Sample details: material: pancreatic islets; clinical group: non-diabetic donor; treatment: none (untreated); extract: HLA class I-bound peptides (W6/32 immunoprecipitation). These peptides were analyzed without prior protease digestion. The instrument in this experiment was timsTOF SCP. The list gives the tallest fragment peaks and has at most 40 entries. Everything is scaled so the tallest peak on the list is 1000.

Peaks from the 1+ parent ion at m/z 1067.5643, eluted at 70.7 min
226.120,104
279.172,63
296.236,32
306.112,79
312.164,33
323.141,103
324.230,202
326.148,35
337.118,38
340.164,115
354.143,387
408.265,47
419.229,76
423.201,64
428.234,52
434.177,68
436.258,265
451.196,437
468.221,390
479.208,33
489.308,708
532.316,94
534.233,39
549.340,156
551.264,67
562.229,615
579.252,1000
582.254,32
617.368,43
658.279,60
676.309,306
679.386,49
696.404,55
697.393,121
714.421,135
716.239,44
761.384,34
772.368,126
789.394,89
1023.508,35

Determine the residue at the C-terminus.
The residue is phenylalanine (F).

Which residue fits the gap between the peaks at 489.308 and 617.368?
The difference is 128.060, which corresponds to glutamine (Q), residue mass 128.059.

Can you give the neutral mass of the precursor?
1066.557 Da, i.e. (m/z − 1.00728) × 1.

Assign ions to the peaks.
y2 = 279.17 | y4 = 489.31 | y5 = 617.37 | y6 = 714.42 | b3 = 354.14 | b4 = 451.20 | b5 = 579.25 | b6 = 676.31 | b7 = 789.39 | y6-NH3 = 697.39 | b5-NH3 = 562.23 | b7-NH3 = 772.37 | a3 = 326.15 | a4 = 423.20 | a5 = 551.26 | int(PQ) = 226.12 | int(PLI) = 324.23 | int(QNP) = 340.16 | int(PQPL) = 436.26 | int(QNPQ) = 468.22 | int(PQPLI) = 549.34

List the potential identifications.
  [Gln->pyro-Glu]-QQNPQPLIF, 99%